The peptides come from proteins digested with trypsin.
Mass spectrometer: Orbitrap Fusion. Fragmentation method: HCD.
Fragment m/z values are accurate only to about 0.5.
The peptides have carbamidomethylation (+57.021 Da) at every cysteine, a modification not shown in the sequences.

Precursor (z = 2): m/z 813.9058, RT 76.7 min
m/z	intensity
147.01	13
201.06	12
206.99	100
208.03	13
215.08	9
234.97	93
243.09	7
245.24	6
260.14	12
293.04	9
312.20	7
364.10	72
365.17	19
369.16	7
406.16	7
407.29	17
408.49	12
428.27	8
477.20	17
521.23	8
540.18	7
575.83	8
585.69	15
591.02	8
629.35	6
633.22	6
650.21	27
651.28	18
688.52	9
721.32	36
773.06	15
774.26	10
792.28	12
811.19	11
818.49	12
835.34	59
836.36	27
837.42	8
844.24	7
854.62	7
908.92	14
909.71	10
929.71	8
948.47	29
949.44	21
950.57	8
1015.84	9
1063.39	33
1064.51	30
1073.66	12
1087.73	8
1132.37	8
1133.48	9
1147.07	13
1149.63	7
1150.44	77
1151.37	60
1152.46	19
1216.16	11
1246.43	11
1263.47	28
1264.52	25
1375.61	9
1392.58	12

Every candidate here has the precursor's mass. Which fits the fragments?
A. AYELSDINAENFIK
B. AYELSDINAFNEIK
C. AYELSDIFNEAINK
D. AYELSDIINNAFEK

Pick A, AYELSDINAENFIK. Series b and y, matched ions: 17 for A, 15 for B, 13 for C and 13 for D.

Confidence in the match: firm, 99%
Explained peaks:
147.01	y1
206.99	a2
234.97	b2
243.09	y2-NH3
260.14	y2
364.10	b3
365.17	b3 M+1
407.29	y3
477.20	b4
521.23	y4
575.83	y10²⁺
633.22	y5-NH3
650.21	y5
721.32	y6
792.28	b7
835.34	y7
836.36	y7 M+1
948.47	y8
949.44	y8 M+1
1063.39	y9
1132.37	y10-H2O
1133.48	y10-NH3
1150.44	y10
1151.37	y10 M+1
1263.47	y11
1264.52	y11 M+1
1375.61	y12-NH3
1392.58	y12